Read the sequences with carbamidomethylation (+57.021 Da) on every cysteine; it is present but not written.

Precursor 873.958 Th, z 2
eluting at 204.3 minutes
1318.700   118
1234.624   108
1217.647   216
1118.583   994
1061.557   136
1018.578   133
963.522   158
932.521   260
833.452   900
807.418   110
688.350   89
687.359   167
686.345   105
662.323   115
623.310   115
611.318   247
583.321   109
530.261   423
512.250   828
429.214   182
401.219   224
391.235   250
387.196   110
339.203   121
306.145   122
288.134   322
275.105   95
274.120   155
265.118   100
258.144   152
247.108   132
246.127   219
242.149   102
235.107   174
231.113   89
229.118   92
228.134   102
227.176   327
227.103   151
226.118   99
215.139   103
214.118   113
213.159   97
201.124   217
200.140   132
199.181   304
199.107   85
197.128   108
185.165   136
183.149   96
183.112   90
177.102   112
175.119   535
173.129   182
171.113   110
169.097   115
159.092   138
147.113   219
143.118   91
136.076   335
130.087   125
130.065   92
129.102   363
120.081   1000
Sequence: (pyro)-QLGFTVGEVPISFVDR (confidence 0.99)
Modified residues: cyclisation to pyroglutamate on the N-terminus | Monoisotopic mass: 1745.8988 Da | Matched intensity: 59% | Bonds covered: 8 of 15 | Observed mass: 1745.901 Da | Residues the ladder does not order: Q1-F4, P10-I11, S12-D15
Assignments:
| m/z | ion |
|---|---|
| 120.081 | imm(F) |
| 143.118 | int. LG-CO |
| 171.113 | int. LG |
| 173.129 | int. TV-CO |
| 175.119 | y1 |
| 183.112 | int. TV-H2O |
| 197.128 | a2 |
| 201.124 | int. TV |
| 229.118 | int. EV |
| 235.107 | int. SF |
| 258.144 | int. TVG |
| 265.118 | b3-NH3 |
| 288.134 | int. GFT-H2O |
| 306.145 | int. GFT |
| 401.219 | a4 |
| 429.214 | b4 |
| 512.250 | b5-H2O |
| 530.261 | b5 |
| 611.318 | b6-H2O |
| 623.310 | y5 |
| 686.345 | b7 |
| 833.452 | y7 |
| 932.521 | y8 |
| 1061.557 | y9 |
| 1118.583 | y10 |
| 1217.647 | y11 |
| 1318.700 | y12 |

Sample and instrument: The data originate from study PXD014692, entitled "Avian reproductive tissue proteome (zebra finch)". The sample material stems from Taeniopygia guttata. Conditions of this sample: run type: fraction series; extract: RIPA buffer protein extract, SDS-PAGE in-gel tryptic digest. The digesting enzyme was trypsin. These are HCD spectra acquired on Q Exactive.